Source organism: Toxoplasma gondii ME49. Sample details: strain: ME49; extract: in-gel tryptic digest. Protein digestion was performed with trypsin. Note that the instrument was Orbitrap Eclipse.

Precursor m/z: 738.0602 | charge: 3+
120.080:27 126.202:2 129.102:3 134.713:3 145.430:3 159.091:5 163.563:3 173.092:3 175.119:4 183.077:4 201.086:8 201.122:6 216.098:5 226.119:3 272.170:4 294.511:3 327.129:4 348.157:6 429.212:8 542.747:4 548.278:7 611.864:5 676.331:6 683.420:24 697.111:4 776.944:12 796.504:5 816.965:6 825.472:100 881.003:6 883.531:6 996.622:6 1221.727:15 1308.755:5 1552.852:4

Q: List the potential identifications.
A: EAFSQPPFSPQLSLPSVKPR 90%

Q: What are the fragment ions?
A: imm F 120.080, a2 173.092, y1 175.119, b2-H2O 183.077, b2 201.086, internal LS 201.122, internal SQ 216.098, internal QP 226.119, y2 272.170, b3 348.157, internal PPFS 429.212, y6 683.420, y14++ 776.944, y7 796.504, y15-NH3++ 816.965, y15++ 825.472, y16-NH3++ 881.003, y8 883.531, y9 996.622, y11 1221.727, y12 1308.755

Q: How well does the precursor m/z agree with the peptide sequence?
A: The calculated value is m/z 738.0635, and the resulting error is -4.5 ppm.